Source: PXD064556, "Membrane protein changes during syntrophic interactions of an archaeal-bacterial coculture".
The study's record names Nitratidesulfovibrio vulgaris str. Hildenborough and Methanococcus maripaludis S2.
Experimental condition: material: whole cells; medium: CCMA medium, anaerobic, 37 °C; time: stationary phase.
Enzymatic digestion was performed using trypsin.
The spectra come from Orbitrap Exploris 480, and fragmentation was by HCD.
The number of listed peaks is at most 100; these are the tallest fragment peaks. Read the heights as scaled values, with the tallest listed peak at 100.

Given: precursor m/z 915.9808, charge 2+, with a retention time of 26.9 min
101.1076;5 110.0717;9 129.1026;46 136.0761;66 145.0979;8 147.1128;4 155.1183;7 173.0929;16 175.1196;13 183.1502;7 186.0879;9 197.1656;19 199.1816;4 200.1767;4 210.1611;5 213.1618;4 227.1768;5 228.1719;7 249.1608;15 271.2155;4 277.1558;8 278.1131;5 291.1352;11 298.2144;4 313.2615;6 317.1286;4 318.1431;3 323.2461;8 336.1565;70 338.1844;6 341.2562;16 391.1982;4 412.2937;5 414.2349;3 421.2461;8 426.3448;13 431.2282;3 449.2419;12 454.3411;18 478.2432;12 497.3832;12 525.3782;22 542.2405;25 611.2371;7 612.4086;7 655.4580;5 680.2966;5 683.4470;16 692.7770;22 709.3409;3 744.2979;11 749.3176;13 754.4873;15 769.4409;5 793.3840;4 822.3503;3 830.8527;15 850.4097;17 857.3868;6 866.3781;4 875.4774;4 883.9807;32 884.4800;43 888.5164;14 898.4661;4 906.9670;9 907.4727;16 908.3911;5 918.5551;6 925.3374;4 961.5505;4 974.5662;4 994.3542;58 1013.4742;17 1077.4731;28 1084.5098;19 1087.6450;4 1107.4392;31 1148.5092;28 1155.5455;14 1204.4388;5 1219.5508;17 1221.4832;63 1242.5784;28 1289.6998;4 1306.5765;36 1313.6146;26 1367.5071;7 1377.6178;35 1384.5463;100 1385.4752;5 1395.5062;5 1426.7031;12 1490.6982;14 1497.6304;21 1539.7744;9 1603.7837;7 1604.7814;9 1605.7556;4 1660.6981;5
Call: KVLLASAAYGLSDGYM(+15.99)R
Confidence: high
Also possible: none in contention
Elemental formula: C81H131N21O25S; Error: +6.8 ppm; Intensity explained: 49%; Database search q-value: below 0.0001; Stretches of unproven order: K1-V2, Y9-G10, S12-D13, G14-M16
Matched peaks: 136.0761 (immonium Y); 884.4800 (prec-CH4SO++ iso1); 1306.5765 (y12); 1377.6178 (y13); 883.9807 (prec-CH4SO++); 1077.4731 (y9); 1242.5784 (y12-CH4SO); 1148.5092 (y10); 1313.6146 (y13-CH4SO); 542.2405 (y4); 525.3782 (b5); 1084.5098 (y10-CH4SO); 454.3411 (b4); 1219.5508 (y11); 850.4097 (y8-CH4SO); 1013.4742 (y9-CH4SO); 683.4470 (b7); 907.4727 (prec-NH3++); 341.2562 (b3); 754.4873 (b8); 1155.5455 (y11-CH4SO); 1490.6982 (y14); 426.3448 (a4); 175.1196 (y1); 497.3832 (a5); 478.2432 (y4-CH4SO); 1426.7031 (y14-CH4SO); 744.2979 (y6); 906.9670 (prec-H2O++); 1604.7814 (y15 iso1); 323.2461 (b3-H2O); 228.1719 (b2); 612.4086 (b6); 1603.7837 (y15); 857.3868 (y7); 313.2615 (a3); 101.1076 (a1); 210.1611 (b2-H2O); 200.1767 (a2); 793.3840 (y15-H2O++); 298.2144 (internal LLA); 1087.6450 (b11); 974.5662 (b10)